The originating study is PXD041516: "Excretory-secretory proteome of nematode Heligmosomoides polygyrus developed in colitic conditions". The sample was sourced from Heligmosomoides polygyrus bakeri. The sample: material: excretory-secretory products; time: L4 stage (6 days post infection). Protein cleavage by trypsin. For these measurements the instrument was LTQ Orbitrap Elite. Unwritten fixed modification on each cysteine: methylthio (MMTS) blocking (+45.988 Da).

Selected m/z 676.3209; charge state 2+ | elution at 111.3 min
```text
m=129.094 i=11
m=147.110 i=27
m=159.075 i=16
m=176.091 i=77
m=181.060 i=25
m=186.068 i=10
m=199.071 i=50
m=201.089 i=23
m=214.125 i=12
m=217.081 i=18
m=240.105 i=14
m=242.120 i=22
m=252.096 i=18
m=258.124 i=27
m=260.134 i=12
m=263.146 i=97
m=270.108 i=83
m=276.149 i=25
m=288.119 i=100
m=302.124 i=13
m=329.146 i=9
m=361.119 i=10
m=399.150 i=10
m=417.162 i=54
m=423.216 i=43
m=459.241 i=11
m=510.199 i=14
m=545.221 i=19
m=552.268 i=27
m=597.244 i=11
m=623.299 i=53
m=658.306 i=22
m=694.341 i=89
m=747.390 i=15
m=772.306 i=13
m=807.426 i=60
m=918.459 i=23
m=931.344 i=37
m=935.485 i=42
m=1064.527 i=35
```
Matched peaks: y_4 552.268, y_5 +A 623.299, y_6 +A 694.341, y_7 +L 807.426, y_8 +Q 935.485, y_9 +E 1064.527, b_2 +(ac)-SS 217.081, b_3 +A 288.119, b_4 +E 417.162, b_5 +Q 545.221, b_6 +L 658.306, y_8-NH3 918.459, y_8-H2O++ 459.241, b_2-H2O 199.071, b_3-H2O 270.108, b_4-H2O 399.150, int. SA 159.075, int. AE 201.089, int. AEQ 329.146
Putative peptide: (ac)-SSAEQLAAEFEK
Estimated confidence: 99%
Not ruled out: n/a
Calculated mass: 1350.6303 Da
Explained intensity: 58%
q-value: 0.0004
Protein match: Plasmid stabilization protein (HPBE_LOCUS12266, A0A183FVD7)
Residues: 2-13
Species: Heligmosomoides polygyrus
Precursor neutral mass: 1350.627 Da
Stretches of unproven order: S1-S2, E9-K12